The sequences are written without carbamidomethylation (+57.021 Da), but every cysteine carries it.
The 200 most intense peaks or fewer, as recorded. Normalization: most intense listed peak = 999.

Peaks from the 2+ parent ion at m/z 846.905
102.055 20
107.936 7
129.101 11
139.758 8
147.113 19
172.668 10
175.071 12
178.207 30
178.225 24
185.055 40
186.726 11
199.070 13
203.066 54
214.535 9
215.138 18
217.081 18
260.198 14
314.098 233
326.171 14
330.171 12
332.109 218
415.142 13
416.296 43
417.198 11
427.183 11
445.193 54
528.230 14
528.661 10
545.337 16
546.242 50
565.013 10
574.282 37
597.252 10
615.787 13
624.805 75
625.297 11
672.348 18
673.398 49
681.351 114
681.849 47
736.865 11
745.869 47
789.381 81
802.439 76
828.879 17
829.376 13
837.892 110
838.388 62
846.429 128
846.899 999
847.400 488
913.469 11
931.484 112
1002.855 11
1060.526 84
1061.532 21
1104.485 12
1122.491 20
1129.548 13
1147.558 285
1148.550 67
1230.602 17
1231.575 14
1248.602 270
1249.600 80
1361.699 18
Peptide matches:
1) DSELTSEEEQERLK (confidence 0.90)
Formula: C68H113N19O31; Matched intensity: 92%; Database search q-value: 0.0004; Observed mass: 1691.795 Da; Peptide ends: one end was not made by the enzyme; Order taken from the database: none
Peak assignments:
- y1, 147.113
- y2, 260.198
- y3, 416.296
- y4, 545.337
- y5, 673.398
- y6, 802.439
- y7, 931.484
- y8, 1060.526
- y9, 1147.558
- y9(2+), 574.282
- y10, 1248.602
- y10(2+), 624.805
- y11, 1361.699
- y11(2+), 681.351
- y12(2+), 745.869
- y13(2+), 789.381
- b2, 203.066
- b3, 332.109
- b4, 445.193
- b5, 546.242
- y1-H2O, 129.101
- y7-H2O, 913.469
- y9-H2O, 1129.548
- y10-H2O, 1230.602
- y10-NH3, 1231.575
- y11-H2O(2+), 672.348
- y12-H2O(2+), 736.865
- b2-H2O, 185.055
- b3-H2O, 314.098
- b4-H2O, 427.183
- b5-H2O, 528.230
- a2, 175.071
- a4, 417.198
- p-H2O(2+), 837.892
- p(2+), 846.899
- SE-H2O internal, 199.070
- LT internal, 215.138
- SE internal, 217.081
- SEL internal, 330.171
- immonium E, 102.055
- y10(2+) isotope, 625.297
- y11(2+) isotope, 681.849
- p-H2O(2+) isotope, 838.388
- p(2+) isotope, 847.400
- y8 isotope, 1061.532
- y9 isotope, 1148.550
- y10 isotope, 1249.600

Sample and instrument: Conditions of this sample: run type: standard; material: synthetic tryptic peptide pool. Fragment spectra were generated by HCD and measured on Orbitrap Fusion ETD. Sample: chemically synthesised peptides.